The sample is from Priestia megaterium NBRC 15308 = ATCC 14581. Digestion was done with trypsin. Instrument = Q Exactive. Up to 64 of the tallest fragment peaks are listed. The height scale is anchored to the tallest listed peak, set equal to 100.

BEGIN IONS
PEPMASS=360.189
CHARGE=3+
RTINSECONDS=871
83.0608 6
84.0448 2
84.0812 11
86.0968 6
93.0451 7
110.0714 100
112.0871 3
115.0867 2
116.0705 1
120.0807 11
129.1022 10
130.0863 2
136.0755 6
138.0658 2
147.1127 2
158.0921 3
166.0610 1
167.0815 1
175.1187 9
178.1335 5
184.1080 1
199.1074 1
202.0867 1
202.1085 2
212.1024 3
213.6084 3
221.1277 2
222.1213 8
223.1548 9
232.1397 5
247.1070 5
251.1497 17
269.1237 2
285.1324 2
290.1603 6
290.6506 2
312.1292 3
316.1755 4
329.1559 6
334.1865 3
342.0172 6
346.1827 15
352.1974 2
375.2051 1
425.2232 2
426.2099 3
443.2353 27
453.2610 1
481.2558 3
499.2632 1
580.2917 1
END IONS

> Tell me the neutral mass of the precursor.
Taking the proton mass 1.00728 off the m/z and then multiplying by 3 gives 1077.545 Da.

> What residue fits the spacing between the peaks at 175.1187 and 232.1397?
Subtraction gives 57.0210, which matches the residue mass of glycine (G) (57.0215).

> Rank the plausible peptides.
HLTFHPNGR
Conf.: 0.99

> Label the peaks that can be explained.
86.10 Imm-L/I; 110.07 Imm-H; 112.09 Imm-R-NH3; 120.08 Imm-F; 158.09 y1-NH3; 175.12 y1; 184.11 internal-PN-CO; 212.10 internal-PN; 213.61 y4-NH3++; 222.12 y4++; 223.15 a2; 232.14 y2; 251.15 b2; 269.12 internal-PNG; 285.13 internal-FH; 290.65 y5++; 329.16 y3-NH3; 334.19 b3-H2O; 346.18 y3; 352.20 b3; 425.22 y4-H2O; 426.21 y4-NH3; 443.24 y4; 481.26 b4-H2O; 499.26 b4; 580.29 y5

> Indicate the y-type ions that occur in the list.
y1, y2, y3, y4 and y5.